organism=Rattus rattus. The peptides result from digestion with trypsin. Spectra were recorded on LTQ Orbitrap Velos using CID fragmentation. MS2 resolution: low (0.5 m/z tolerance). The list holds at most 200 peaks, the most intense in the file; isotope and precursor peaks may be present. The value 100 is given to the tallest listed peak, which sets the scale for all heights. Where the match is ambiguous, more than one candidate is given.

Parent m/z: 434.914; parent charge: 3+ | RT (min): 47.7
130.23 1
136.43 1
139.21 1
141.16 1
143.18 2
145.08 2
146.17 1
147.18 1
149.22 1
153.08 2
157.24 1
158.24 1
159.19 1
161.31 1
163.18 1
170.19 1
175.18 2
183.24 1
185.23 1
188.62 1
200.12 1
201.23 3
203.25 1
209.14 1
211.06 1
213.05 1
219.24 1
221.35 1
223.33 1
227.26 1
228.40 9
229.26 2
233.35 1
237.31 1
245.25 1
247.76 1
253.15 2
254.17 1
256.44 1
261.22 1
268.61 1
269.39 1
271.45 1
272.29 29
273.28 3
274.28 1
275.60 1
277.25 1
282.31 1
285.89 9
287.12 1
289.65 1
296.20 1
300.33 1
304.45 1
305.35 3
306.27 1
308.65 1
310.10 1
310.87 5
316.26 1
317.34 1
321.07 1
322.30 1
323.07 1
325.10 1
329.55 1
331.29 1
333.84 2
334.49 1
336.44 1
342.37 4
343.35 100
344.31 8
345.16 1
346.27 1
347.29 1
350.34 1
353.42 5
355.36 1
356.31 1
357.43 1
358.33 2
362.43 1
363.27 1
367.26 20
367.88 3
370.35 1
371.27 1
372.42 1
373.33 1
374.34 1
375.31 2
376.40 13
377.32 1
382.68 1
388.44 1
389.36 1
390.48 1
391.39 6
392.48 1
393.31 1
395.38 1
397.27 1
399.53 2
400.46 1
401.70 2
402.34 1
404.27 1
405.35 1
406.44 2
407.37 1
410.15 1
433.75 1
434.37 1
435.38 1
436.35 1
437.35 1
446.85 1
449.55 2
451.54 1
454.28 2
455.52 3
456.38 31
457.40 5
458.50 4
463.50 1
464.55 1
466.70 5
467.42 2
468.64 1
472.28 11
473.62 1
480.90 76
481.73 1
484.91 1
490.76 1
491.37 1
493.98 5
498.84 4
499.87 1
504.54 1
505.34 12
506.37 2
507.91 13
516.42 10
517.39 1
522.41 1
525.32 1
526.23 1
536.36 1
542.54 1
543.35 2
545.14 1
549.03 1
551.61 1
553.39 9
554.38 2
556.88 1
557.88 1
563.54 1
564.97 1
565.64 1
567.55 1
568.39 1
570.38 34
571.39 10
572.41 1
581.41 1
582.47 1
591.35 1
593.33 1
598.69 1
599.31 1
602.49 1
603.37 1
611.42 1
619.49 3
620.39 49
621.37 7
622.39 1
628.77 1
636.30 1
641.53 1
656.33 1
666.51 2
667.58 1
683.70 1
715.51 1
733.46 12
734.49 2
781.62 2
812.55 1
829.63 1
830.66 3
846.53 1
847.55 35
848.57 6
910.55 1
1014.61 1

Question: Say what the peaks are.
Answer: y2 at 272.29 | y3 at 343.35 | y4 at 456.38 | y5 at 570.38 | y5++ at 285.89 | y6++ at 342.37 | b1 at 376.40 | b2 at 505.34 | b3 at 620.39 | b4 at 733.46 | b4++ at 367.26 | b5 at 847.55 | b6++ at 480.90 | b7++ at 516.42 | y5-NH3 at 553.39 | y6-NH3 at 666.51 | b1 iso1 at 377.32 | y4 iso1 at 457.40 | b2 iso1 at 506.37 | y5-NH3 iso1 at 554.38 | y5 iso1 at 571.39 | b3 iso1 at 621.37 | y6-NH3 iso1 at 667.58 | b4 iso1 at 734.49 | b5 iso1 at 848.57

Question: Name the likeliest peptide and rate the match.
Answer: (itraq8)-AEDLNIAPR [99%]

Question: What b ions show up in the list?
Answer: b1, b2, b3, b4, b5, b6 and b7.

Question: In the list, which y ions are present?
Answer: y2, y3, y4, y5 and y6.

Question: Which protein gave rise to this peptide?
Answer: RCG60860 (Ado, A6JKV8, Rattus norvegicus), residues 51 to 59.

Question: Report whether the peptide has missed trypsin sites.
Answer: The peptide contains none.